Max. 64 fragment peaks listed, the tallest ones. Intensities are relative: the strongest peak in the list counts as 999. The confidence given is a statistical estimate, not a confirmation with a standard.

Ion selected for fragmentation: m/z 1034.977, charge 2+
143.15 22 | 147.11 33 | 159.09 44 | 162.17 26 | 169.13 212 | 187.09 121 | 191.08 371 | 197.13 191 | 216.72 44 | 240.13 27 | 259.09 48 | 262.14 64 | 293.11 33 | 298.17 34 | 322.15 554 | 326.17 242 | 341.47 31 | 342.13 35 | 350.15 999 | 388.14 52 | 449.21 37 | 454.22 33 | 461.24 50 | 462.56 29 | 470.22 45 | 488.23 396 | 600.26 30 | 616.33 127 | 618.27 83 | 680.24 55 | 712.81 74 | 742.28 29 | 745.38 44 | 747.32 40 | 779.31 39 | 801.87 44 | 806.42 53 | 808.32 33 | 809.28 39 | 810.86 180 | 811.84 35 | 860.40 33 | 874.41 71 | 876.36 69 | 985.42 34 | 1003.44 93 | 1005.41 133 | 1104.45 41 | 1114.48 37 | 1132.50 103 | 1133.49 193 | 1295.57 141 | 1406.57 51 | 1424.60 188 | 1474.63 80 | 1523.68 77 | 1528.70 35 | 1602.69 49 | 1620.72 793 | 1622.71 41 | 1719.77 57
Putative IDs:
* YWVPVEYEEEEKPEDK | firm
Chemical formula: C95H133N19O33
Backbone bonds with an ion: 13 of 15
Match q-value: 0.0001
From protein: Protein flightless-1 homolog (Flii, Q5RKI5)
Protein positions: 940-955
Protein's organism: Rattus norvegicus
Measured neutral mass: 2067.939 Da
Order taken from the database: Y1-W2, P13-E14
Matched peaks: 350.15 [b2+], 1620.72 [y13+], 322.15 [a2+], 488.23 [y4+], 326.17 [int(PVE)], 169.13 [int(VP-CO)], 197.13 [int(VP)], 1424.60 [y11+], 810.86 [y13++], 1295.57 [y10+], 616.33 [y5+], 1132.50 [y9+], 1003.44 [y8+], 618.27 [int(PVEYE)], 1523.68 [y12+], 712.81 [y11++], 874.41 [y7+], 262.14 [y2+], 1719.77 [y14+], 388.14 [int(EEE)], 1602.69 [y13-H2O+], 259.09 [int(EE)], 470.22 [y4-H2O+], 745.38 [y6+], 801.87 [y13-H2O++], 159.09 [imm W], 747.32 [int(PVEYEE)], 1114.48 [y9-H2O+], 449.21 [b3+], 342.13 [int(PED)], 293.11 [int(EY)], 147.11 [y1+], 860.40 [y14++]

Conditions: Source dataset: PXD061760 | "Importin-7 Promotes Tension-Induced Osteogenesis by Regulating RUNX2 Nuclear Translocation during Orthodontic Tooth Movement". organism=Rattus norvegicus. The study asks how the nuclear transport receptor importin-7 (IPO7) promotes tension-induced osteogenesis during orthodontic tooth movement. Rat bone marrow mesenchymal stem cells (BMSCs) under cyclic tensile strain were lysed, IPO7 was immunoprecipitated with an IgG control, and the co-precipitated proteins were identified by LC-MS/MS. Sample details: material: bone marrow mesenchymal stem cells (lysate); pull-down: IgG control; extract: immunoprecipitate. Protein cleavage by trypsin. Spectra were acquired on Q Exactive. Peaks come from MaxQuant's processed lists, in which most multiply charged fragments are given as 1+.